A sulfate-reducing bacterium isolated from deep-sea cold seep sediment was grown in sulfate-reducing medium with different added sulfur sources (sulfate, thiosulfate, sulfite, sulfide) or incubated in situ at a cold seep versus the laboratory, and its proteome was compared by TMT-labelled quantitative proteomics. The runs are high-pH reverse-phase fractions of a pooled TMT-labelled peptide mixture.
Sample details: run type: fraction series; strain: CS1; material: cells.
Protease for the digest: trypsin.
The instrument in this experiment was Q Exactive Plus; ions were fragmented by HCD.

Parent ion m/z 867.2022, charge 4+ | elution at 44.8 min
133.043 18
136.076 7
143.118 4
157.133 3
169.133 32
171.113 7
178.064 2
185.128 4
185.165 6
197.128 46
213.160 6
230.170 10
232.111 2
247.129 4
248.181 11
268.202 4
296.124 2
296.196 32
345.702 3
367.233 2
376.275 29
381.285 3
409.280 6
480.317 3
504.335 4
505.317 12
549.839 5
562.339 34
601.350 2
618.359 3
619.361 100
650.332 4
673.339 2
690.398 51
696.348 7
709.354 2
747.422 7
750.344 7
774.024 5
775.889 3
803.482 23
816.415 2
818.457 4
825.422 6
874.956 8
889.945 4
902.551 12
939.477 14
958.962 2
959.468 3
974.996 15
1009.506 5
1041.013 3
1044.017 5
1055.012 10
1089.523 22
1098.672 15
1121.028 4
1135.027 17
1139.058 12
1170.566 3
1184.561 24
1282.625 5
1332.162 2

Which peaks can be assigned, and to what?
133.04 → C(cam) immonium
136.08 → Y immonium
157.13 → int IA-CO
169.13 → int VP-CO
185.13 → int IA
185.17 → int VI-CO
197.13 → int VP
213.16 → int VI
230.17 → tag ion
296.20 → int VPV
345.70 → y5++
376.28 → y1
409.28 → int PVVI
480.32 → int PVVIA
505.32 → y2
549.84 → y9++
562.34 → y3
601.35 → y4-H2O
619.36 → y4
690.40 → y5
775.89 → b12++
803.48 → y6
816.42 → b13-H2O++
825.42 → b13++
874.96 → b14++
902.55 → y7
939.48 → b15++
975.00 → b16++
1055.01 → b17++
1098.67 → y9
1135.03 → b18++
1184.56 → b19++
1282.63 → b21++
1332.16 → b22++

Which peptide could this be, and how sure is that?
(tmt)-VAYTGDIESFHTVVEAC(cam)C(cam)VPVVIAGGEK(tmt)
Chance of being right: 99%

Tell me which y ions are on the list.
y1, y2, y3, y4, y5, y6, y7 and y9.